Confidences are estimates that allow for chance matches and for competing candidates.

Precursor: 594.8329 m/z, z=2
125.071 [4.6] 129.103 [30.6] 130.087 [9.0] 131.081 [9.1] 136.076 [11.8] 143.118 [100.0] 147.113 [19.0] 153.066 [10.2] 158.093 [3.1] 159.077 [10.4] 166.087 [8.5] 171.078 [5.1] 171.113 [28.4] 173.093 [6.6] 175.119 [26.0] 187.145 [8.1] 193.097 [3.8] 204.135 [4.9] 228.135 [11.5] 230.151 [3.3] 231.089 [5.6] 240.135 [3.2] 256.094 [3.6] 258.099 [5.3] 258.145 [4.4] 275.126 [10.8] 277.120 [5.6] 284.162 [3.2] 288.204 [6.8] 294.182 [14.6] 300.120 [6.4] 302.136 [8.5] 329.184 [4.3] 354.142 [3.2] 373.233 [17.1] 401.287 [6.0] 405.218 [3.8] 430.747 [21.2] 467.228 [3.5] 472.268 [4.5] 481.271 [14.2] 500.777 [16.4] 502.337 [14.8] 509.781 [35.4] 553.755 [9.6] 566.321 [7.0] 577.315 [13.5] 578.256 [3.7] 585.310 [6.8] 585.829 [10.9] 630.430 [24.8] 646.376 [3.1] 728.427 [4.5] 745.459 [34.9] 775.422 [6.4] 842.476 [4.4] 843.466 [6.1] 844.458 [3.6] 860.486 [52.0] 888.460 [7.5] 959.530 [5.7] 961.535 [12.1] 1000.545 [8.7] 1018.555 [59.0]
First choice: GIGTN(+0.98)DKTLIR 0.99
Formula: C50H89N15O18; Calculated mass: 1187.6510 Da; Backbone bonds with an ion: 10 of 10; Measured neutral mass: 1187.651 Da
What each peak is:
125.071 [4.6](n/a) 129.103 [30.6](n/a) 130.087 [9.0](n/a) 131.081 [9.1](GT-CO internal) 136.076 [11.8](n/a) 143.118 [100.0](a2) 147.113 [19.0](n/a) 153.066 [10.2](n/a) 158.093 [3.1](y1-NH3) 159.077 [10.4](GT internal) 166.087 [8.5](n/a) 171.078 [5.1](n/a) 171.113 [28.4](b2) 173.093 [6.6](n/a) 175.119 [26.0](y1) 187.145 [8.1](n/a) 193.097 [3.8](n/a) 204.135 [4.9](n/a) 228.135 [11.5](b3) 230.151 [3.3](KT internal) 231.089 [5.6](n/a) 240.135 [3.2](n/a) 256.094 [3.6](n/a) 258.099 [5.3](n/a) 258.145 [4.4](n/a) 275.126 [10.8](n/a) 277.120 [5.6](n/a) 284.162 [3.2](n/a) 288.204 [6.8](y2) 294.182 [14.6](n/a) 300.120 [6.4](n/a) 302.136 [8.5](n/a) 329.184 [4.3](b4) 354.142 [3.2](n/a) 373.233 [17.1](y6++) 401.287 [6.0](y3) 405.218 [3.8](n/a) 430.747 [21.2](y7++) 467.228 [3.5](n/a) 472.268 [4.5](y8-H2O++) 481.271 [14.2](y8++) 500.777 [16.4](y9-H2O++) 502.337 [14.8](y4) 509.781 [35.4](y9++) 553.755 [9.6](n/a) 566.321 [7.0](y10++) 577.315 [13.5](n/a) 578.256 [3.7](n/a) 585.310 [6.8](n/a) 585.829 [10.9](precursor-H2O++) 630.430 [24.8](y5) 646.376 [3.1](n/a) 728.427 [4.5](y6-NH3) 745.459 [34.9](y6) 775.422 [6.4](n/a) 842.476 [4.4](y7-H2O) 843.466 [6.1](y7-NH3) 844.458 [3.6](n/a) 860.486 [52.0](y7) 888.460 [7.5](n/a) 959.530 [5.7](n/a) 961.535 [12.1](y8) 1000.545 [8.7](y9-H2O) 1018.555 [59.0](y9)

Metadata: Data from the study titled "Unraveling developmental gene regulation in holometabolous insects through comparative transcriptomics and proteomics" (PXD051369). Organism: Bombyx mori. The digest was prepared with trypsin. These are HCD spectra acquired on Orbitrap Exploris 480.